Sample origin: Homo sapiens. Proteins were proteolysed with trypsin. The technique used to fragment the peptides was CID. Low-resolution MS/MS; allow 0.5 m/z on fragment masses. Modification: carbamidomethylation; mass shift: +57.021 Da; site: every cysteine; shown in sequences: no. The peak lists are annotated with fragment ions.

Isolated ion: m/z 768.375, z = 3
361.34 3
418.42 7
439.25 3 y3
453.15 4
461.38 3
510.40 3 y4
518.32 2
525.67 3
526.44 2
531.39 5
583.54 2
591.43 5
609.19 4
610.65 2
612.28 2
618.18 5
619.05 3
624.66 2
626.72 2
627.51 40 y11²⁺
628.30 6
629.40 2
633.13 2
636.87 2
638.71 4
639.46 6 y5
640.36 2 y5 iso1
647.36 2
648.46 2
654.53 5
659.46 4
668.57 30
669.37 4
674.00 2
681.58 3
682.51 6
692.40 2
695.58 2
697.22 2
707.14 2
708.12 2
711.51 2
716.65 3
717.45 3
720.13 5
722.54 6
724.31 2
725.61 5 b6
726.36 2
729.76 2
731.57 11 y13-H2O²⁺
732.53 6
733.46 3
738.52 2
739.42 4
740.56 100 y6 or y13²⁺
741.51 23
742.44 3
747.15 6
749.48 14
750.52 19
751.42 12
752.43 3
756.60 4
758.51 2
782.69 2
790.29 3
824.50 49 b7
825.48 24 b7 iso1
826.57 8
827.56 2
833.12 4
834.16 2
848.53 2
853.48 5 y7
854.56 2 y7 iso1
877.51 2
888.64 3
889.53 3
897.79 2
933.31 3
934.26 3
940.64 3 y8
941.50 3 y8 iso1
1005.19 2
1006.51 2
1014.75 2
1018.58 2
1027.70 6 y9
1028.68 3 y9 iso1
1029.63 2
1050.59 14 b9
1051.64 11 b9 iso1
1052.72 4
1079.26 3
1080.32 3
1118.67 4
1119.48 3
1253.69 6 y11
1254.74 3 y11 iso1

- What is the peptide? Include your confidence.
  M(ox)IIDHVVPEPESSLTEAYEK, probability 98%